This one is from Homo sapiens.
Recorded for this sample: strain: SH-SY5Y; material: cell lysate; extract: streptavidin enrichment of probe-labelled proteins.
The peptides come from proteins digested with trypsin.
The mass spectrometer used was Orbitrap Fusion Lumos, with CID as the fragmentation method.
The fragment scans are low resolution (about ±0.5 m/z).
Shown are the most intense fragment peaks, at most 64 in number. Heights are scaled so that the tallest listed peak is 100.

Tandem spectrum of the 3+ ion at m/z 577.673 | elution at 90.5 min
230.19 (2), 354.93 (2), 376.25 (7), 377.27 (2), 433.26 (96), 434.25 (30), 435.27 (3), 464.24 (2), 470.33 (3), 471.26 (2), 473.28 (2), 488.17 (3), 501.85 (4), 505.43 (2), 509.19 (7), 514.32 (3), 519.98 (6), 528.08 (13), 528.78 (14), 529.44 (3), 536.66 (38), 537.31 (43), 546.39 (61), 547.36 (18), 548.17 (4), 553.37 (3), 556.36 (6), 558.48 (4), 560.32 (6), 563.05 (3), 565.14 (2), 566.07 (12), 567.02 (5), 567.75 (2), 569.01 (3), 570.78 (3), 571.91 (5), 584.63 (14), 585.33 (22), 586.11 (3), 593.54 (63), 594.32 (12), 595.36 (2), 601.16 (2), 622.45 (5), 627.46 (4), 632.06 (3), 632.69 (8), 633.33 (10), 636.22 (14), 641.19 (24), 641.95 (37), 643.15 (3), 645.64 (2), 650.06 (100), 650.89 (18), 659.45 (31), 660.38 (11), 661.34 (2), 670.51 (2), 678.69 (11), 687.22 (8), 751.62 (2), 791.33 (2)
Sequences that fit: {"EM(ox)RILILGLDGAGK(tmt)": 0.30, "another sequence or form": 0.70}
Neutral mass: 1729.997 Da
Annotated peaks:
y1+	376.25
y1+ isotope	377.27
b3+ or y2+	433.26
y9++	537.31
b4+	546.39
b4+ isotope	547.36
y10-H2O++	584.63
y10++	593.54
y11++ or b12++	650.06
b5+	659.45
b5+ isotope	660.38
b13++	678.69